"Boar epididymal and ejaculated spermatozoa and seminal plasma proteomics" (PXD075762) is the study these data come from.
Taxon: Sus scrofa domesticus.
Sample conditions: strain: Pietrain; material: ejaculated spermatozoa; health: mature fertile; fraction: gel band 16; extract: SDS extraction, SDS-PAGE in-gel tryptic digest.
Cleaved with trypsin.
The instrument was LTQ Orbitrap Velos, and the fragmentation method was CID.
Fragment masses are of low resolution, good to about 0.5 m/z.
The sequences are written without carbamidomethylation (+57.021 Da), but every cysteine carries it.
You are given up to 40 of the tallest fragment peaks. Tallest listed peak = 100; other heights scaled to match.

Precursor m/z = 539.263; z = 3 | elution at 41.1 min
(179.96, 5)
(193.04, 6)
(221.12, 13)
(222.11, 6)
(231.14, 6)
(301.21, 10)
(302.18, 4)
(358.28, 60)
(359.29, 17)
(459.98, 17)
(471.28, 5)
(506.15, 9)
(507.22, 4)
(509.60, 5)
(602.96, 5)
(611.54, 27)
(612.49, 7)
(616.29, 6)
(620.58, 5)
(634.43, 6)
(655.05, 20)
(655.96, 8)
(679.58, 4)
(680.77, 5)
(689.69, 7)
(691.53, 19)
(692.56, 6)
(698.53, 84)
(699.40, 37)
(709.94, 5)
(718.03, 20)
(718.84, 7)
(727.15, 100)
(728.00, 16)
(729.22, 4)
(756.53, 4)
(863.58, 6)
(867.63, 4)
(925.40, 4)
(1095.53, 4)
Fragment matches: 193.04 (a2); 221.12 (b2); 358.28 (y4); 359.29 (y4 M+1); 459.98 (y13-H2O³⁺); 471.28 (y5); 611.54 (y11²⁺); 655.05 (y12²⁺); 691.53 (y7); 692.56 (y7 M+1); 698.53 (y13²⁺); 718.03 (y14-H2O²⁺); 727.15 (y14²⁺); 925.40 (b8)
Top hit: YGSSWSEKYGIPGGK (prob. 99%)
PTMs: none; Formula: C74H106N18O23; Share of listed intensity explained: 67%; Backbone bonds with an ion: 7 of 14; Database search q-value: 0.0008; Neutral mass: 1614.767 Da; Order taken from the database: W5-K8, Y9-G10, P12-K15